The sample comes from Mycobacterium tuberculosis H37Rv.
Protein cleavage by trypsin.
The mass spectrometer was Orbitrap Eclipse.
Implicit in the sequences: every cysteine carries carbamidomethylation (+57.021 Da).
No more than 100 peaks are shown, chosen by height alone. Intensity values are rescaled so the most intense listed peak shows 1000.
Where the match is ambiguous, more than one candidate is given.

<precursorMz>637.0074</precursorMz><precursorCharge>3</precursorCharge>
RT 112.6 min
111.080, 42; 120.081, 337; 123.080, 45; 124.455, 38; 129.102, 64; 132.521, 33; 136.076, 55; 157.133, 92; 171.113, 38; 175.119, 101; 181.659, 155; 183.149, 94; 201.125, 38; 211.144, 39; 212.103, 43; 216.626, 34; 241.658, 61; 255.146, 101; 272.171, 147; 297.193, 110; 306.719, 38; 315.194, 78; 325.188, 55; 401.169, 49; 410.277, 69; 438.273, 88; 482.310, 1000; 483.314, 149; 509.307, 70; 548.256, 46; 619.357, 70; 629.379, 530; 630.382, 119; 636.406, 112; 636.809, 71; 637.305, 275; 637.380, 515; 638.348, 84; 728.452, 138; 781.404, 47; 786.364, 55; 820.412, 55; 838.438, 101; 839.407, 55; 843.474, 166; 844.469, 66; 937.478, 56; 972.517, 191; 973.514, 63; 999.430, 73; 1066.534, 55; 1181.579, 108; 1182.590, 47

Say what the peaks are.
- imm F, 120.081
- internal AV, 171.113
- y1, 175.119
- internal PI-CO, 183.149
- internal PI, 211.144
- b3, 212.103
- y4++, 241.658
- y2-NH3, 255.146
- y2, 272.171
- a4, 297.193
- y5++, 315.194
- b4, 325.188
- internal AEEA, 401.169
- a5, 410.277
- b5, 438.273
- y4, 482.310
- y4 13C, 483.314
- b6, 509.307
- y5, 629.379
- y5 13C, 630.382
- y6, 728.452
- b9-H2O, 820.412
- b9, 838.438
- y7, 843.474
- y8, 972.517
- y8 13C, 973.514
- b11, 1066.534
- b12, 1181.579
- b12 13C, 1182.590

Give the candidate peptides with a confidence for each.
GGPILAEEAVEDVFPLPR
Match confidence: 0.99

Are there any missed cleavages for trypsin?
No, none.